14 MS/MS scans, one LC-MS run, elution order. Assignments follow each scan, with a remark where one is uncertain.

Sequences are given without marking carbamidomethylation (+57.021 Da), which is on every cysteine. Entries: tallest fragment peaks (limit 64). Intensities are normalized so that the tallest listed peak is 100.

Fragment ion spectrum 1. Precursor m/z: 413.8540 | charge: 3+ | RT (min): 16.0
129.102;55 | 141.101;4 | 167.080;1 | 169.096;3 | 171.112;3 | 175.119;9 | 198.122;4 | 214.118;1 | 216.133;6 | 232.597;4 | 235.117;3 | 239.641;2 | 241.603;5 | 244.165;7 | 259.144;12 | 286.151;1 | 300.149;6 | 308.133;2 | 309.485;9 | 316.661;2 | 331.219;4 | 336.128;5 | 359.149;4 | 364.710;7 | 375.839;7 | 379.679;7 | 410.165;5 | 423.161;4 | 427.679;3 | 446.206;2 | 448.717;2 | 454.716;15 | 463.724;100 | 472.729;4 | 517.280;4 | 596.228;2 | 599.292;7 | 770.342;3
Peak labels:
175.119 y1 +R
331.219 y2 +R
517.280 y4 +GE
259.144 y4++
316.661 y5++ +D
216.133 b2 +SK
379.679 y7-H3PO4++
463.724 y9-H3PO4++
198.122 b2-H2O
141.101 PA-CO internal
169.096 PA internal
286.151 ER internal
Top candidate: SKPAGS(ph)DGERR (secure, 99%)
PTMs: phosphorylation on S6; Formula: C45H79N18O21P; Explained intensity: 48%; From protein: Heterogeneous nuclear ribonucleoprotein U-like protein 2 (HNRNPUL2, Q1KMD3); Residues whose order the peaks leave open: S1-K2, P3-S6, G8-E9

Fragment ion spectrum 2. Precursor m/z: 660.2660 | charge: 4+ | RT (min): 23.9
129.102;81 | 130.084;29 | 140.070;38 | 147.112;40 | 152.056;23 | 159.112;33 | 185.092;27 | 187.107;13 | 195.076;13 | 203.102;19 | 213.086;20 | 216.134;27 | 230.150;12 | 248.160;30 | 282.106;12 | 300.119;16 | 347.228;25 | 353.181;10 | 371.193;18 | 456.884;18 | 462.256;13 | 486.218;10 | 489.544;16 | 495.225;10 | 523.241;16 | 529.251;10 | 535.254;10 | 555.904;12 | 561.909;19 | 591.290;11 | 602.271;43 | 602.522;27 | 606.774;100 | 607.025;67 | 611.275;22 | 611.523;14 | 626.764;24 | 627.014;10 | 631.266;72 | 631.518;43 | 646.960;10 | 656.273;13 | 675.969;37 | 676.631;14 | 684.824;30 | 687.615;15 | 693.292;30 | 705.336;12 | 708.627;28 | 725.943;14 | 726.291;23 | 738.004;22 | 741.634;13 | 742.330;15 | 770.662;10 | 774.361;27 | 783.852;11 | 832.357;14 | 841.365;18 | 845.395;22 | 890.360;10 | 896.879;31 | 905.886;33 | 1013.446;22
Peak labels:
147.112 y1 +K
248.160 y2 +T
347.228 y3 +V
462.256 y4 +D
591.290 y5 +E
705.336 y6 +N
353.181 y6++
489.544 y12+++
129.102 y1-H2O
130.084 y1-NH3
230.150 y2-H2O
774.361 y7-H3PO4
845.395 y8-H3PO4
656.273 y11-H2O++
684.824 y12-H3PO4++
742.330 y13-H3PO4++
890.360 y15-H2O++
213.086 b2-H2O
300.119 b3-H2O
486.218 b5-H3PO4
203.102 a2
Top candidate: ETSVS(ph)KEDTDHEEKAS(ph)NEDVTK (outside chance, 30%); ETS(ph)VSKEDTDHEEKAS(ph)NEDVTK (outside chance, 25%); ET(ph)SVSKEDTDHEEKAS(ph)NEDVTK (outside chance, 25%); ETSVSKEDT(ph)DHEEKAS(ph)NEDVTK (outside chance, 20%)
From protein: PC4 and SFRS1-interacting protein (PSIP1, O75475)

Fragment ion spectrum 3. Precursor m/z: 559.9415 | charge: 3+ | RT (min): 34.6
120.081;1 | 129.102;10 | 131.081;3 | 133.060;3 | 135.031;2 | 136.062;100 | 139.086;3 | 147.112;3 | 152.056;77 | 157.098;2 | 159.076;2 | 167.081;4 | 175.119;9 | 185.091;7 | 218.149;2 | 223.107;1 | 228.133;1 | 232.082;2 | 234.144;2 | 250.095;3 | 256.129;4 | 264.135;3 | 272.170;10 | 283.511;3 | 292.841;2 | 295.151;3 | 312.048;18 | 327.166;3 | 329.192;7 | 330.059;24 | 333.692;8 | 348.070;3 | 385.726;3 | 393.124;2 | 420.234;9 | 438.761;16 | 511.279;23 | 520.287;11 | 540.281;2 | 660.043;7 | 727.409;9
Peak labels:
175.119 y1 +R
329.192 y3 +PG
511.279 y10++
540.281 y6-H2O
Top candidate: KLDY(ph)GQHVVAGTPGR (outside chance, 35%); KLDYGQHVVAGT(ph)PGR (outside chance, 25%); none of these (uncertain, 40%)

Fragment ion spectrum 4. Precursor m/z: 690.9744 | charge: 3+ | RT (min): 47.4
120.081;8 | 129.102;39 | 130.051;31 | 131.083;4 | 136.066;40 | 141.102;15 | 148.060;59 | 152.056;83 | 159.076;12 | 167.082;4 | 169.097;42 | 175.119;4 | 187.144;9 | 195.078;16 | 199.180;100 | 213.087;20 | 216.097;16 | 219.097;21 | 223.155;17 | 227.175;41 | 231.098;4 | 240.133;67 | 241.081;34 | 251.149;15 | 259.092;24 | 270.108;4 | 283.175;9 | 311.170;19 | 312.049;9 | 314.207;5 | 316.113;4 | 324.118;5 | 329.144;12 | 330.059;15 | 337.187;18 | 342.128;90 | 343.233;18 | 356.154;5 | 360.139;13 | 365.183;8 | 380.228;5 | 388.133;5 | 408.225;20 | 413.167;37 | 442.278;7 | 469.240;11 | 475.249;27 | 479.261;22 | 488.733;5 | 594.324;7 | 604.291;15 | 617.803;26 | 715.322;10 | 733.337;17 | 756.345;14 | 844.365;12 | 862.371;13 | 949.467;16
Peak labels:
148.060 y1 +E
219.097 y2 +A
475.249 y4 +KQ
604.291 y5 +E
733.337 y6 +E
862.371 y7 +E
227.175 b2 +LL
314.207 b3 +S
130.051 y1-H2O
329.144 y3-H2O
715.322 y6-H2O
844.365 y7-H2O
199.180 a2
388.133 EEE internal
Top candidate: LLSASQLS(ph)AEEEEEKQAE (uncertain, 60%); LLSAS(ph)QLSAEEEEEKQAE (outside chance, 25%); none of these (outside chance, 15%)
From protein: Homeobox protein Hox-B6 (HOXB6, P17509)

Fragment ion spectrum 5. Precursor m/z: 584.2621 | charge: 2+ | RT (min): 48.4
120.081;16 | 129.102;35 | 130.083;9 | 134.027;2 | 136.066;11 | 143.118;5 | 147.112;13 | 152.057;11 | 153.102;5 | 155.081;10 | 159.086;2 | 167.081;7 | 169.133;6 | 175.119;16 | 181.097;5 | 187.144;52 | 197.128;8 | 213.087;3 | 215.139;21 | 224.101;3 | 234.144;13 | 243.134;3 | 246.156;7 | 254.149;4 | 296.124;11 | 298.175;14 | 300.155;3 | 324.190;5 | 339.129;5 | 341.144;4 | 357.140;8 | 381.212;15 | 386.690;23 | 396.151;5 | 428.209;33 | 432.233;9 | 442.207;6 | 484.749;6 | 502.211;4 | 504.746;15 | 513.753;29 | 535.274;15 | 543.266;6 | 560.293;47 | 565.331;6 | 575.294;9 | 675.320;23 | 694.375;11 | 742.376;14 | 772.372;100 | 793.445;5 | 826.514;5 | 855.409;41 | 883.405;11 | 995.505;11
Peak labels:
175.119 y1 +R
246.156 y2 +A
432.233 y3 +W
560.293 y4 +Q
675.320 y5 +D
772.372 y6 +P
386.690 y6++
215.139 b2 +TL
396.151 b3 +T(ph)
543.266 y4-NH3
855.409 y7-H3PO4
428.209 y7-H3PO4++
484.749 y8-H3PO4++
197.128 b2-H2O
298.175 b3-H3PO4
187.144 a2
535.274 parent-H3PO4++
213.087 PD internal
341.144 PDQ internal
Top candidate: TLT(ph)PDQWAR (secure, 99%)
PTMs: phosphorylation on T3; Formula: C48H75N14O18P; Explained intensity: 57%; From protein: BolA-like protein 2 (BOLA2, Q9H3K6); Residues whose order the peaks leave open: T1-L2

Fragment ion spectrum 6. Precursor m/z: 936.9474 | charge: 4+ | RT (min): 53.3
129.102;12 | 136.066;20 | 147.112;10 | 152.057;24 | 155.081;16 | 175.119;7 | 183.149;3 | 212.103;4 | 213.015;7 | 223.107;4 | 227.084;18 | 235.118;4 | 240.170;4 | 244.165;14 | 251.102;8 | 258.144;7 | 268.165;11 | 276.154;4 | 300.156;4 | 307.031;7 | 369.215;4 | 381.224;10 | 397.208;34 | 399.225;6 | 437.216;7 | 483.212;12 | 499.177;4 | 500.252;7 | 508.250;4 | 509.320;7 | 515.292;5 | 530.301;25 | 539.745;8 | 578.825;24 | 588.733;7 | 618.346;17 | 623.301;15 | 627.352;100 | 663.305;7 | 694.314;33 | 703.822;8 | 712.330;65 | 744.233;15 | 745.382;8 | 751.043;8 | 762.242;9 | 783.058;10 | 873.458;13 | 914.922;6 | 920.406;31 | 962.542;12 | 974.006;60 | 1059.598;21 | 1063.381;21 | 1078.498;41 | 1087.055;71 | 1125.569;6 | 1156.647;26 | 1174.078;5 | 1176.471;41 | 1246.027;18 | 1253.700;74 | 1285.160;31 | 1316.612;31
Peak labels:
147.112 y1 +K
381.224 y3 +PH
509.320 y4 +K
962.542 y9
1059.598 y10 +P
530.301 y10++
1156.647 y11 +P
578.825 y11++
1253.700 y12 +P
627.352 y12++
974.006 y20++
1087.055 y22++ +PE
1285.160 y26++
762.242 b7
1063.381 b10 +PFG
1176.471 b11 +L
588.733 b11++
129.102 y1-H2O
618.346 y12-H2O++
744.233 b7-H2O
483.212 b10-H3PO4++
1078.498 b11-H3PO4
539.745 b11-H3PO4++
155.081 PG internal
212.103 PGG internal
235.118 PH internal
268.165 GLP internal
300.156 GLE internal
397.208 PGLE internal
437.216 PGGPQ internal
508.250 PGGPQA internal
623.301 PGLEPE internal
Top candidate: S(ph)PSHSGEPFGLPGLEPEPGGPQAGEPPPPLAGDKPHK (uncertain, 55%); SPSHS(ph)GEPFGLPGLEPEPGGPQAGEPPPPLAGDKPHK (outside chance, 20%); SPS(ph)HSGEPFGLPGLEPEPGGPQAGEPPPPLAGDKPHK (outside chance, 15%)
From protein: Zinc finger protein 48 (ZNF48, Q96MX3)

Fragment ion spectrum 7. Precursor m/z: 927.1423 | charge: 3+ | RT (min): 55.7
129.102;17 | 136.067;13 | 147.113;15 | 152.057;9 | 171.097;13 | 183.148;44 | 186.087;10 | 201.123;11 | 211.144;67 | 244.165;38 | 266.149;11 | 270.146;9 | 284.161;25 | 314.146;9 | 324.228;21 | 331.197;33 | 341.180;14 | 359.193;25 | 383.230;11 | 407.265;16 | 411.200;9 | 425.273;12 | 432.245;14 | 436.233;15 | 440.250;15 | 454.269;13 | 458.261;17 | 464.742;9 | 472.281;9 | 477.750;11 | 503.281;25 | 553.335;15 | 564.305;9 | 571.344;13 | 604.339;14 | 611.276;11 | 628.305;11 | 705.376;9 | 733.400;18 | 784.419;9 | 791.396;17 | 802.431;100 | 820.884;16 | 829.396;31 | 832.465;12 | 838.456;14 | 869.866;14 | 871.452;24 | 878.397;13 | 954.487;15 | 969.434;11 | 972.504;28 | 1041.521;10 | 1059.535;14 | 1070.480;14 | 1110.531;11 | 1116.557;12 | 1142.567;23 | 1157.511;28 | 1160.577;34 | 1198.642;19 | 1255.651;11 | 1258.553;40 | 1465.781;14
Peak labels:
147.113 y1 +K
244.165 y2 +P
331.197 y3 +S
432.245 y4 +T
503.281 y5 +A
705.376 y7 +TT
802.431 y8 +P
969.434 y9 +S(ph)
1070.480 y10 +T
1157.511 y11 +S
1258.553 y12 +T
791.396 y15++ +PLI
201.123 b2 +IS
472.281 b5 +TVA
571.344 b6 +V
1198.642 b13
129.102 y1-H2O
784.419 y8-H2O
871.452 y9-H3PO4
436.233 y9-H3PO4++
972.504 y10-H3PO4
1059.535 y11-H3PO4
1160.577 y12-H3PO4
284.161 b3-H2O
383.230 b4-H2O
454.269 b5-H2O
553.335 b6-H2O
183.148 PL-CO internal
186.087 NA internal
211.144 PL internal
314.146 NAGA internal
324.228 PLI internal
359.193 STVA internal
425.273 PLIT internal
Top candidate: ISTVAVQSVNAGAPLITSTS(ph)PTTATSPK (secure, 99%)
PTMs: phosphorylation on S20; Formula: C116H200N31O45P; Explained intensity: 66%; From protein: ETS-related transcription factor Elf-2 (ELF2, Q15723); Residues whose order the peaks leave open: I1-S2, T3-A5, Q7-A13, P14-I16

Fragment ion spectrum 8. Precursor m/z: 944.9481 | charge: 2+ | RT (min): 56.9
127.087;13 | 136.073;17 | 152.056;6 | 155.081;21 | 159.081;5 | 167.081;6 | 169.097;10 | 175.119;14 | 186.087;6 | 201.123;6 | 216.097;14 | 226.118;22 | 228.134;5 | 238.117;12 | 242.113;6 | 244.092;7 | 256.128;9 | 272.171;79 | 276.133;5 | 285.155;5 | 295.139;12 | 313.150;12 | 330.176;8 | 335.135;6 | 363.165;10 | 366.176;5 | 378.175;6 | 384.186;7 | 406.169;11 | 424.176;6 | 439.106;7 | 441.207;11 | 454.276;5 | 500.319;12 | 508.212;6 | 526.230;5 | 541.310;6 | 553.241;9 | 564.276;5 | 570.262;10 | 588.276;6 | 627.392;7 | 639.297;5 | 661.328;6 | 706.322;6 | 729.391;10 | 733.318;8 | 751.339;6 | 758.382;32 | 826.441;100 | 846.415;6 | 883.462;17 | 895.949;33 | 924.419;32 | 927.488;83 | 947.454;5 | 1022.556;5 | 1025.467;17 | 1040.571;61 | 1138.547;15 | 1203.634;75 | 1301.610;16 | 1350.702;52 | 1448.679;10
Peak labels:
175.119 y1 +R
272.171 y2 +P
924.419 y8
1025.467 y9 +T
1138.547 y10 +I
1301.610 y11 +Y
1448.679 y12 +F
155.081 b2 +GP
226.118 b3 +A
313.150 b4 +S
441.207 b5 +Q
588.276 b6 +F
751.339 b7 +Y
454.276 y4-H3PO4
541.310 y5-H3PO4
729.391 y7-H3PO4
826.441 y8-H3PO4
927.488 y9-H3PO4
1040.571 y10-H3PO4
1203.634 y11-H3PO4
1350.702 y12-H3PO4
295.139 b4-H2O
570.262 b6-H2O
846.415 b8-H2O
947.454 b9-H2O
127.087 a2
285.155 a4
895.949 parent-H3PO4++
169.097 PA internal
201.123 SL internal
216.097 SQ internal
238.117 PAS-H2O internal
256.128 PAS internal
276.133 QF internal
363.165 SQF internal
384.186 PASQ internal
526.230 SQFY internal
136.073 Y immonium
Top candidate: GPASQFYITPSTSLS(ph)PR (probable, 95%)
PTMs: phosphorylation on S15; Formula: C81H126N21O29P; Explained intensity: 80%; From protein: YLP motif-containing protein 1 (YLPM1, P49750); Residues whose order the peaks leave open: G1-P2, P10-S15

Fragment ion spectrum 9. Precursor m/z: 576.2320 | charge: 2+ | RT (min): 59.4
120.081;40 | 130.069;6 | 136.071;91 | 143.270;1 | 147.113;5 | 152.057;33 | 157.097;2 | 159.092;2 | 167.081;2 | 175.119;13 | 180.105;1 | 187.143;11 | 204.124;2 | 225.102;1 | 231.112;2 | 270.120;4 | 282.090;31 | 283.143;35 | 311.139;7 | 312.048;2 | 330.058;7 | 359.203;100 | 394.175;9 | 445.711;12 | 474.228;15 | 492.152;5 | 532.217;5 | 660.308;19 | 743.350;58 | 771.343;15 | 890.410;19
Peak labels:
175.119 y1 +R
359.203 y3 +PS
474.228 y4 +D
660.308 y5 +W
311.139 b2 +YF
492.152 b3 +T(ph)
743.350 y6-H3PO4
890.410 y7-H3PO4
445.711 y7-H3PO4++
394.175 b3-H3PO4
283.143 a2
120.081 F immonium
159.092 W immonium
Top candidate: YFT(ph)WDPSR (secure, 99%)
PTMs: phosphorylation on T3; Formula: C51H67N12O17P; Explained intensity: 60%; From protein: Neutral alpha-glucosidase AB (GANAB, Q14697); Residues whose order the peaks leave open: Y1-F2, P6-S7

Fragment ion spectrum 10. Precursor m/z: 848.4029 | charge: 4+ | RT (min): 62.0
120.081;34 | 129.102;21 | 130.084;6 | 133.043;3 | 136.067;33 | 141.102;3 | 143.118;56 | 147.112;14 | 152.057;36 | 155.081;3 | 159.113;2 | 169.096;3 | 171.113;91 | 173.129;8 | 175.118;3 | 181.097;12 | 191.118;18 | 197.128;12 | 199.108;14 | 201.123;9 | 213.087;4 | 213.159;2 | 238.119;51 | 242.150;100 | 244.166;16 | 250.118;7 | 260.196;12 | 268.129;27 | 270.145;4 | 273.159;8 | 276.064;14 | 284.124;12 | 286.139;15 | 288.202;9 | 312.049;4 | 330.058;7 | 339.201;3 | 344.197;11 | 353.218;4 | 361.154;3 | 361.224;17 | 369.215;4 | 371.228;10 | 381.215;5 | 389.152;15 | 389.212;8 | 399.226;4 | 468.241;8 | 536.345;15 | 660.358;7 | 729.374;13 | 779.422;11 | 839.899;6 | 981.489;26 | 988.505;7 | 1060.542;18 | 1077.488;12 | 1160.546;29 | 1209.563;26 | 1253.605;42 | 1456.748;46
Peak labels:
147.112 y1 +K
260.196 y2 +L
536.345 y4 +YI
779.422 y6 +QD
981.489 y8 +SD
660.358 y11++ +PLK
171.113 b2 +GI
242.150 b3 +A
389.212 b4 +F
129.102 y1-H2O
130.084 y1-NH3
381.215 y6-H2O++
1160.546 y19-H3PO4++
1253.605 y21-H3PO4++
143.118 a2
361.224 a4
173.129 SI-CO internal
181.097 PT-H2O internal
199.108 PT internal
201.123 SI internal
268.129 PTS-H2O internal
286.139 PTS internal
399.226 PTSI internal
120.081 F immonium
133.043 C(cam) immonium
Top candidate: GIAFPTSISVNNCVCHFS(ph)PLKSDQDYILK (probable, 85%); none of these (outside chance, 15%)
PTMs: phosphorylation on S18; Formula: C147H229N38O48PS2; Explained intensity: 57%; From protein: Proliferation-associated protein 2G4 (PA2G4, Q9UQ80); Residues whose order the peaks leave open: G1-I2, P5-S18, P19-K21, S22-D23, Q24-D25, Y26-I27

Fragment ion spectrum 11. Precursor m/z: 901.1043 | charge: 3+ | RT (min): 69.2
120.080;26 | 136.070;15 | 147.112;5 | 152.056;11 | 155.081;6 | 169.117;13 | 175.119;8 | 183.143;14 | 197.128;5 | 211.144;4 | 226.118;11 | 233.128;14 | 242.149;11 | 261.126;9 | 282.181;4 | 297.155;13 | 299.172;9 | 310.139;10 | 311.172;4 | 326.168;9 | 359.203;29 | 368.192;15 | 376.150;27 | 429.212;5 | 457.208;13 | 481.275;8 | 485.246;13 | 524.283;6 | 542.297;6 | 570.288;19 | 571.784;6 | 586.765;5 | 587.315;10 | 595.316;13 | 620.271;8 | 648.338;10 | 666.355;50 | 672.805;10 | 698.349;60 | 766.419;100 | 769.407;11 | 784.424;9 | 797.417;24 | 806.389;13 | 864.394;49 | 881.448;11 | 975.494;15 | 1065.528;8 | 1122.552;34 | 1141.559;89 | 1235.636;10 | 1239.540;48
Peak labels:
175.119 y1 +R
359.203 y3 +PS
864.394 y8
1239.540 y11 +PYD
620.271 y11++
299.172 b3 +IGQ
524.283 b6 +PGA
595.316 b7 +A
666.355 b8 +A
975.494 b11 +PPD
1122.552 b12 +F
1235.636 b13 +L
485.246 y5-H3PO4
766.419 y8-H3PO4
881.448 y9-H3PO4
1141.559 y11-H3PO4
648.338 b8-H2O
155.081 PG internal
197.128 VP internal
226.118 QP internal
242.149 LQ internal
282.181 PAL internal
297.155 PGAA internal
310.139 PPD internal
311.172 AAAP internal
368.192 PGAAA internal
376.150 PYD internal
457.208 PPDF internal
570.288 PPDFL internal
698.349 PPDFLQ internal
120.080 F immonium
Top candidate: IGQPGAAAPPDFLQVPYDPALGS(ph)PSR (secure, 98%)
PTMs: phosphorylation on S23; Formula: C119H182N31O39P; Explained intensity: 78%; From protein: Transcription factor Sp5 (SP5, Q6BEB4); Residues whose order the peaks leave open: I1-Q3, P4-A6, P9-D11, Q14-V15, P16-D18, P19-S23, P24-S25

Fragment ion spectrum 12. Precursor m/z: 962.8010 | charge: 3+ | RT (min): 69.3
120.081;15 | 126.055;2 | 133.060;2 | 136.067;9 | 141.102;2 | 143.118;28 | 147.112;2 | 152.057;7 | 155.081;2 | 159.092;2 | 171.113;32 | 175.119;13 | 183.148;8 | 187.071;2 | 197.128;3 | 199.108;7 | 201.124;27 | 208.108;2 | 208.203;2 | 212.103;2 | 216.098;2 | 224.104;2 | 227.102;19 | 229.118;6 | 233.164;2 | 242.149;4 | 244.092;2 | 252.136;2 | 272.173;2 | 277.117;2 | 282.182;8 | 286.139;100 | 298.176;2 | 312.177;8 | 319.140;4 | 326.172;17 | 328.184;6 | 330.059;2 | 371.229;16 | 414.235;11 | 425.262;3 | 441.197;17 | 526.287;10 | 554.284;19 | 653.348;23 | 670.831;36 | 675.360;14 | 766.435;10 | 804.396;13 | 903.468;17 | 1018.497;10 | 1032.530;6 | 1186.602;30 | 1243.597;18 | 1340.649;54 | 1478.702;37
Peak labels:
175.119 y1 +R
312.177 y2 +H
425.262 y3 +I
675.360 y5 +SY
804.396 y6 +E
903.468 y7 +V
1018.497 y8 +D
1243.597 y10 +PQ
1340.649 y11 +P
670.831 y11++
171.113 b2 +GL
286.139 b3 +D
143.118 a2
199.108 PE-CO internal
201.124 LD-CO internal
216.098 QS internal
227.102 PE internal
229.118 LD internal
242.149 IQ internal
244.092 QD internal
326.172 DIP internal
328.184 VDL internal
441.197 PEVD internal
554.284 PEVDL internal
653.348 PEVDLV internal
Top candidate: GLDIPEVDLVIQSS(ph)PPQDVESYIHR (favoured, 70%); GLDIPEVDLVIQS(ph)SPPQDVESYIHR (outside chance, 15%)
From protein: ATP-dependent RNA helicase DDX50 (DDX50, Q9BQ39)

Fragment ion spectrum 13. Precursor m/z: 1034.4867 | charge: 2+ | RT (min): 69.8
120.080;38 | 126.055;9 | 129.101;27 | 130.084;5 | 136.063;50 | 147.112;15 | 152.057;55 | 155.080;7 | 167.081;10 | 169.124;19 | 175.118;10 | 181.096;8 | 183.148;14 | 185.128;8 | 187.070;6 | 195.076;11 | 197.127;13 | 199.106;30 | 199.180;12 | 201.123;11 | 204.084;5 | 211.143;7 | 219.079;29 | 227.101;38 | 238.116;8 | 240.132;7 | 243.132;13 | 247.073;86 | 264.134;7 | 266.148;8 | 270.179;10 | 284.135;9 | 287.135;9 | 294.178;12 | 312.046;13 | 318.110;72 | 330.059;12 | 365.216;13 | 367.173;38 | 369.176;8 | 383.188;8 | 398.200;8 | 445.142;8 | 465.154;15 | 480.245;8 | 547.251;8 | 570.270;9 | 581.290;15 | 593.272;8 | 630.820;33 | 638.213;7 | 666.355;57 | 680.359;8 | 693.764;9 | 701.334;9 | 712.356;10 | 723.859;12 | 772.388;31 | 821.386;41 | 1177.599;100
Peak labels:
147.112 y1 +K
294.178 y2 +F
365.216 y3 +A
480.245 y4 +D
581.290 y5 +T
680.359 y6 +V
1177.599 y11
821.386 y14++ +PWT(ph)
201.123 b2 +LS
129.101 y1-H2O
130.084 y1-NH3
630.820 y12-H3PO4++
723.859 y13-H3PO4++
772.388 y14-H3PO4++
270.179 a3
465.154 PWT(ph) internal
120.080 F immonium
Top candidate: LSPEPWT(ph)PETGLVTDAFK (secure, 99%)
PTMs: phosphorylation on T7; Formula: C92H139N20O32P; Explained intensity: 34%; Residues whose order the peaks leave open: L1-S2, P3-E4, P5-T7, P8-L12

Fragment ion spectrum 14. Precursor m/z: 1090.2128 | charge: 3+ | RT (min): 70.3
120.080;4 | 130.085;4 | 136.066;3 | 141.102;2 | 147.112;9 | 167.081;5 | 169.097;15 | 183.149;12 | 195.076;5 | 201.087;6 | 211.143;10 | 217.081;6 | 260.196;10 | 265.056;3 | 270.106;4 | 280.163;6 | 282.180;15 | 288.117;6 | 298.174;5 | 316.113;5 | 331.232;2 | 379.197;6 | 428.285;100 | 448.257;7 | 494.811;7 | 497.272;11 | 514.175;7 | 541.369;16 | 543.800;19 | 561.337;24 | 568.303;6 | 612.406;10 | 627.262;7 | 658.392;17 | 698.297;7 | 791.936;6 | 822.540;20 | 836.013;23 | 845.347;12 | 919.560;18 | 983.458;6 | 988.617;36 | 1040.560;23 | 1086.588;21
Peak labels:
147.112 y1 +K
260.196 y2 +I
331.232 y3 +A
428.285 y4 +P
541.369 y5 +I
612.406 y6 +A
822.540 y8 +PL
1086.588 y10 +PS(ph)
543.800 y10++
791.936 y15++
217.081 b2 +SE
288.117 b3 +A
845.347 b8
130.085 y1-NH3
988.617 y10-H3PO4
494.811 y10-H3PO4++
270.106 b3-H2O
514.175 b5-H2O
627.262 b6-H2O
698.297 b7-H2O
141.102 AP-CO internal
169.097 AP internal
183.149 PL-CO internal
201.087 EA internal
211.143 PL internal
265.056 PS(ph) internal
280.163 PLS-H2O internal
282.180 APL internal
298.174 PLS internal
316.113 AED internal
497.272 PLSQA internal
Top candidate: SEAEDLAEPLSSTEGVAPLSQAPS(ph)PLAIPAIK (probable, 90%)
PTMs: phosphorylation on S24; Formula: C140H231N34O53P; Explained intensity: 73%; From protein: Nuclear factor related to kappa-B-binding protein (NFRKB, Q6P4R8); Residues whose order the peaks leave open: S1-E2, E4-E8, P9-A17, P18-A22, P23-S24, P25-L26

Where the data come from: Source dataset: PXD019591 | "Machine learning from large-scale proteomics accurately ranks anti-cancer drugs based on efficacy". The material is from Homo sapiens. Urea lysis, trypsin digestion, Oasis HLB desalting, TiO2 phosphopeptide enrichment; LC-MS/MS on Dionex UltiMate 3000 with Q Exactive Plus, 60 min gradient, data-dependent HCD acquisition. Recorded for this sample: material: cancer cell line. The proteins had been digested by trypsin. The spectra were recorded on Q Exactive Plus.